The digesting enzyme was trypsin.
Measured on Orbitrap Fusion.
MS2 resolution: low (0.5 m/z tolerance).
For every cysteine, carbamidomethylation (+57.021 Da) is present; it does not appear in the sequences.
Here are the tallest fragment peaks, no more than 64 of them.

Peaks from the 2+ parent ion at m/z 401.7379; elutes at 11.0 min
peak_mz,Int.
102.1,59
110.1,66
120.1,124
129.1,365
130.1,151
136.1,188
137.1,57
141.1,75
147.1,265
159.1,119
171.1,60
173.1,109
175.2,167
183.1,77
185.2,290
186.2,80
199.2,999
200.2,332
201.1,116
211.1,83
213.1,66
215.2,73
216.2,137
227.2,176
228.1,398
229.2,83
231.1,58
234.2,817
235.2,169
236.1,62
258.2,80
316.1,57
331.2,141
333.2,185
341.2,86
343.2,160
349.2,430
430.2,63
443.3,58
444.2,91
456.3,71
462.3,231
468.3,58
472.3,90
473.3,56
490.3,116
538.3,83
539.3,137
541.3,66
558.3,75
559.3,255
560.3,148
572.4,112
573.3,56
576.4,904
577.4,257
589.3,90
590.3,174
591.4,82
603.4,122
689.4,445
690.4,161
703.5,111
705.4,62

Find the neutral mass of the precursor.
Neutral mass = 2 × (m/z − 1.00728) = 801.461 Da.

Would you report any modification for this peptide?
No.

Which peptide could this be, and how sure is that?
IINLDSK
Conf.: high

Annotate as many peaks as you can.
y1-H2O 129.1
y1 147.1
a2 199.2
y2-H2O 216.2
b2 227.2
y2 234.2
b3 341.2
y3 349.2
y4-H2O 444.2
y4 462.3
y5-H2O 558.3
y5-NH3 559.3
y5 576.4
y5 isotope 577.4
y6 689.4
y6 isotope 690.4

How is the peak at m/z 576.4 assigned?
Identity of m/z 576.4: y5 - the last 5 residues (NLDSK), charge 1+.

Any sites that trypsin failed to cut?
Missed cleavages: none.

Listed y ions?
y1, y2, y3, y4, y5 and y6.